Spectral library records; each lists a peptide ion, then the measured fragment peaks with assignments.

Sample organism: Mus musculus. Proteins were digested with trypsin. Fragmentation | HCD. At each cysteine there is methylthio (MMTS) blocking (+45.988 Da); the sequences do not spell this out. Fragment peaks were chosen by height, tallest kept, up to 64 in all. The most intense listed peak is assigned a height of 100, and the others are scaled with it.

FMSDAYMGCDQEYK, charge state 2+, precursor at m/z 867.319
  m/z=147.113, relInt=8, annotation=y1+
  m/z=159.092, relInt=9
  m/z=175.119, relInt=6
  m/z=178.227, relInt=25
  m/z=183.113, relInt=7
  m/z=203.066, relInt=8, annotation=int. SD
  m/z=203.118, relInt=100
  m/z=244.093, relInt=7, annotation=int. DQ
  m/z=251.121, relInt=90, annotation=a2+
  m/z=257.124, relInt=4
  m/z=274.104, relInt=28, annotation=int. SDA
  m/z=277.118, relInt=7
  m/z=277.137, relInt=6
  m/z=279.116, relInt=26, annotation=b2+
  m/z=310.175, relInt=22, annotation=y2+
  m/z=326.147, relInt=3
  m/z=334.107, relInt=8, annotation=int. MSD
  m/z=339.166, relInt=67
  m/z=350.134, relInt=7, annotation=int. DAY
  m/z=366.148, relInt=10, annotation=b3+
  m/z=370.208, relInt=8
  m/z=405.144, relInt=9, annotation=int. MSDA
  m/z=409.171, relInt=6
  m/z=421.171, relInt=11, annotation=int. QEY
  m/z=421.207, relInt=11, annotation=y3-H2O+
  m/z=424.255, relInt=7
  m/z=425.259, relInt=8
  m/z=437.166, relInt=9, annotation=int. SDAY
  m/z=439.219, relInt=7, annotation=y3+
  m/z=452.251, relInt=16
  m/z=453.092, relInt=7, annotation=int. MGCD
  m/z=453.253, relInt=23
  m/z=481.176, relInt=12, annotation=b4+
  m/z=507.192, relInt=4
  m/z=549.268, relInt=4, annotation=y4-H2O+
  m/z=550.250, relInt=13, annotation=y4-NH3+
  m/z=552.212, relInt=6, annotation=b5+
  m/z=567.276, relInt=16, annotation=y4+
  m/z=579.152, relInt=9
  m/z=581.149, relInt=3
  m/z=581.312, relInt=8
  m/z=682.303, relInt=10, annotation=y5+
  m/z=686.316, relInt=7
  m/z=709.370, relInt=8
  m/z=710.193, relInt=4
  m/z=723.867, relInt=8
  m/z=727.833, relInt=4
  m/z=734.860, relInt=8
  m/z=738.821, relInt=17
  m/z=770.390, relInt=7
  m/z=831.297, relInt=10, annotation=y6+
  m/z=873.258, relInt=4
  m/z=888.322, relInt=67, annotation=y7+
  m/z=916.458, relInt=9
  m/z=1019.362, relInt=53, annotation=y8+
  m/z=1025.493, relInt=21
  m/z=1029.543, relInt=12
  m/z=1096.527, relInt=12
  m/z=1182.426, relInt=43, annotation=y9+
  m/z=1253.464, relInt=21, annotation=y10+
  m/z=1368.490, relInt=13, annotation=y11+
  m/z=1455.520, relInt=38, annotation=y12+
  m/z=1456.525, relInt=39, annotation=y12+ iso1
  m/z=1554.225, relInt=4
Confidence: near certain

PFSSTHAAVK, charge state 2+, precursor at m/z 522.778
  m/z=84.081, relInt=78, annotation=immonium K-NH3
  m/z=86.097, relInt=8
  m/z=101.108, relInt=12, annotation=immonium K
  m/z=102.055, relInt=3
  m/z=110.072, relInt=30, annotation=immonium H
  m/z=120.081, relInt=11, annotation=immonium F
  m/z=129.102, relInt=47, annotation=y1-H2O+
  m/z=130.086, relInt=21, annotation=y1-NH3+
  m/z=136.076, relInt=9
  m/z=147.113, relInt=37, annotation=y1+
  m/z=183.149, relInt=7
  m/z=207.837, relInt=11
  m/z=207.849, relInt=29
  m/z=211.144, relInt=7
  m/z=217.134, relInt=100, annotation=a2+
  m/z=226.155, relInt=6
  m/z=237.608, relInt=3
  m/z=245.128, relInt=29, annotation=b2+
  m/z=246.181, relInt=9, annotation=y2+
  m/z=251.150, relInt=3
  m/z=266.161, relInt=4
  m/z=284.172, relInt=12
  m/z=301.058, relInt=3
  m/z=303.297, relInt=17
  m/z=317.218, relInt=4, annotation=y3+
  m/z=329.153, relInt=6, annotation=b6++
  m/z=332.161, relInt=6, annotation=b3+
  m/z=364.671, relInt=12, annotation=b7++
  m/z=371.203, relInt=5
  m/z=388.256, relInt=11, annotation=y4+
  m/z=391.184, relInt=3, annotation=b8-H2O++
  m/z=400.190, relInt=17, annotation=b8++
  m/z=400.717, relInt=3, annotation=y8++
  m/z=418.816, relInt=7
  m/z=419.146, relInt=3
  m/z=435.728, relInt=4
  m/z=449.253, relInt=3
  m/z=458.260, relInt=22
  m/z=474.250, relInt=11, annotation=y9++
  m/z=484.216, relInt=10
  m/z=504.298, relInt=3
  m/z=513.300, relInt=14
  m/z=514.273, relInt=8
  m/z=525.315, relInt=6, annotation=y5+
  m/z=541.309, relInt=3
  m/z=542.311, relInt=4
  m/z=555.250, relInt=18
  m/z=612.825, relInt=4
  m/z=626.361, relInt=8, annotation=y6+
  m/z=631.285, relInt=3
  m/z=654.321, relInt=19
  m/z=687.364, relInt=3
  m/z=702.319, relInt=6
  m/z=704.373, relInt=9
  m/z=705.376, relInt=15
  m/z=713.395, relInt=13, annotation=y7+
  m/z=728.338, relInt=3, annotation=b7+
  m/z=799.372, relInt=6, annotation=b8+
  m/z=800.427, relInt=71, annotation=y8+
  m/z=818.462, relInt=10
  m/z=897.502, relInt=6
  m/z=914.503, relInt=3
  m/z=915.513, relInt=30
  m/z=947.495, relInt=28, annotation=y9+
Confidence: near certain